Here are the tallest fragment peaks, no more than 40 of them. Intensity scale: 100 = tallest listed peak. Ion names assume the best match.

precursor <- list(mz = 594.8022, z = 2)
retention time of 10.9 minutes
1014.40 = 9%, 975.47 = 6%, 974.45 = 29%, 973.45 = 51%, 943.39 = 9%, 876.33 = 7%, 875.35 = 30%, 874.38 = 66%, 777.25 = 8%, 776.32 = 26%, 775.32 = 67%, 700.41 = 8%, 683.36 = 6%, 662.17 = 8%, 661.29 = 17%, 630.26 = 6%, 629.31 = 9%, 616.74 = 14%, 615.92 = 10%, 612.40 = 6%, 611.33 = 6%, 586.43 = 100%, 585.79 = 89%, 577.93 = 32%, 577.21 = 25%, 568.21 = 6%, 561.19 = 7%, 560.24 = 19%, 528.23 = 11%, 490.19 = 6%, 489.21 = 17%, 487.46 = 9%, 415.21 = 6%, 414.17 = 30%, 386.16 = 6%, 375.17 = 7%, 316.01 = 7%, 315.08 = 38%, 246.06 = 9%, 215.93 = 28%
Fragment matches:
246.06 → y2 +AR
375.17 → y3 +E
489.21 → y4 +N
560.24 → y5 +A
661.29 → y6 +T
775.32 → y7 +N
874.38 → y8 +V
973.45 → y9 +V
487.46 → y9^2
215.93 → b2 +SQ
315.08 → b3 +V
414.17 → b4 +V
528.23 → b5 +N
629.31 → b6 +T
700.41 → b7 +A
943.39 → b9 +NE
1014.40 → b10 +A
611.33 → b6-18
683.36 → b7-17
386.16 → a4
585.79 → prec-18^2
415.21 → b4 M+1
490.19 → y4 M+1
561.19 → y5 M+1
662.17 → y6 M+1
776.32 → y7 M+1
875.35 → y8 M+1
974.45 → y9 M+1
First choice: SQVVNTANEAR (near certain)
Modifications: none
Molecular formula: C47H81N17O19
Error: +0.3 ppm
Cleavages seen: 9 of 10
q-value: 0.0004
Measured neutral mass: 1187.590 Da

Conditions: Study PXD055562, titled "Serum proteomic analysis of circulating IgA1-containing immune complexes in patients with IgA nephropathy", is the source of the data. This one is from Homo sapiens. Sample conditions: material: blood serum; extract: monomeric IgA1 fraction. The digesting enzyme was trypsin. The spectra were recorded on LTQ Orbitrap Velos. MS2 resolution: low (0.5 m/z tolerance).